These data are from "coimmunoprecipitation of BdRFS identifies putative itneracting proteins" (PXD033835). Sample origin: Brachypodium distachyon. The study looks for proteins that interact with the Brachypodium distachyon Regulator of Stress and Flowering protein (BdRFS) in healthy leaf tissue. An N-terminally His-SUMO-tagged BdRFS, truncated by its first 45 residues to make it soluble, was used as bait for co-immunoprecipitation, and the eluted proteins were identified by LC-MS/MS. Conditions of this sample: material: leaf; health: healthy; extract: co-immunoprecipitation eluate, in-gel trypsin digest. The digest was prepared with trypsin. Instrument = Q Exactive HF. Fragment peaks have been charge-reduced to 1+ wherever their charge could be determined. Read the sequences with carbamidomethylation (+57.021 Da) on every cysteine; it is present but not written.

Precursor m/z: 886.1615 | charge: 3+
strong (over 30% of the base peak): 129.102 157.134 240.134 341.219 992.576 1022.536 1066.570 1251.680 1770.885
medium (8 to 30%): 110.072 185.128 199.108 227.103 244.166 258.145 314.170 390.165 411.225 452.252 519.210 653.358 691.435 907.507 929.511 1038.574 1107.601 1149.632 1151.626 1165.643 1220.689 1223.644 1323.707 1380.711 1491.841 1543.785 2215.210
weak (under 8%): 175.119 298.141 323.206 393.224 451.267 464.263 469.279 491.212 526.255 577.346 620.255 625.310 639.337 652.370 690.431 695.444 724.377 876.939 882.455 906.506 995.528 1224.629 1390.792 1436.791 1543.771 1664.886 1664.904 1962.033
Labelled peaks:
110.072  Imm-H
129.102  y1-H2O
157.134  a2
185.128  b2
240.134  internal EK-H2O
244.166  y2
258.145  internal EK
298.141  internal PAE
314.170  b3
323.206  y3-H2O
341.219  y3
411.225  internal PAEL
451.267  y4-H2O
452.252  y4-NH3
469.279  y4
625.310  internal PIYNH
652.370  internal PAELIQ
653.358  b12-H2O²⁺
695.444  y6
724.377  internal PIYNHV
929.511  b8
992.576  y9
1038.574  a9
1066.570  b9
1107.601  y10
1149.632  b21-H2O²⁺
1165.643  b10
1220.689  y11
1323.707  b12
1390.792  y13
1436.791  b13
1491.841  y14
1664.904  b15
1962.033  b18
2215.210  y20
Sequences that fit:
1. AIEKPIYNHVTGLLDPAELIQPPK - 0.99
PTMs: none
Elemental formula: C123H198N30O35
Monoisotopic mass: 2655.4636 Da
Intensity explained: 60%
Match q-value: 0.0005
Organism: Brachypodium distachyon
Neutral mass: 2655.463 Da
Stretches of unproven order: A1-I2, P5-N8, P16-E18, P23-K24